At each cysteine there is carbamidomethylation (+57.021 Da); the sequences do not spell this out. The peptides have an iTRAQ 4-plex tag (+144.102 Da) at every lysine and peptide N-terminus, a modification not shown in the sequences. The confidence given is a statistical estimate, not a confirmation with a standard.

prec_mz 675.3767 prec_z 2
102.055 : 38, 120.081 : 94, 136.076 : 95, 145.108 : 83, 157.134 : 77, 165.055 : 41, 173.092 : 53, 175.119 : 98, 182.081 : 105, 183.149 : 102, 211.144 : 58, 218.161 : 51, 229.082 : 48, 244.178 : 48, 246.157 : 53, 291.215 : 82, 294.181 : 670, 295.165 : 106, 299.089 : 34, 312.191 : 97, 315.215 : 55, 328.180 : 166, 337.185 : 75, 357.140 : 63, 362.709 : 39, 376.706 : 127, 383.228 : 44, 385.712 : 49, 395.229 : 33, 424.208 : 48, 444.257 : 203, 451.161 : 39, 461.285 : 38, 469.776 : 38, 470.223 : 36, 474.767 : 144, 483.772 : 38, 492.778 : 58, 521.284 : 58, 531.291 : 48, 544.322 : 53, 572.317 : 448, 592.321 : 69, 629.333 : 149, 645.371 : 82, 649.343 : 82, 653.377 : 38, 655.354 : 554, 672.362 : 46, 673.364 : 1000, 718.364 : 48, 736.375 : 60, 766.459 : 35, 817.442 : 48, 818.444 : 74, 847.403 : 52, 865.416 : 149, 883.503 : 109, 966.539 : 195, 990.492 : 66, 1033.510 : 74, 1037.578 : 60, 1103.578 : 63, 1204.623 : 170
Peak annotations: {"y1": 182.08, "y2": 295.17, "b1": 244.18, "b2": 315.22, "b3": 444.26, "b4": 572.32, "b5": 673.36, "b7": 883.50, "b5-H2O": 655.35, "b8-H2O": 966.54, "b9-H2O": 1037.58, "a4": 544.32, "a5": 645.37, "int TA": 173.09, "int PL-CO": 183.15, "int PL": 211.14, "int TPL-H2O": 294.18, "int TPL": 312.19, "int PLTA": 383.23, "imm E": 102.06, "imm Y": 136.08, "cleaved tag": 145.11}
First choice: VAEQTPLTALY - very high, 99%
PTMs: only the fixed ones; Chemical formula: C59[13C]3H100N13[15N]O19; Share of listed intensity explained: 60%; From protein: Aldehyde dehydrogenase, mitochondrial (Aldh2, P47738)

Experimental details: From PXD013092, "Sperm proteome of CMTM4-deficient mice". The sample was taken from Mus musculus. Recorded for this sample: material: sperm; itraq mix: Cmtm4 knockout and wild type. Cleavage enzyme: trypsin. Acquisition was done on Q Exactive.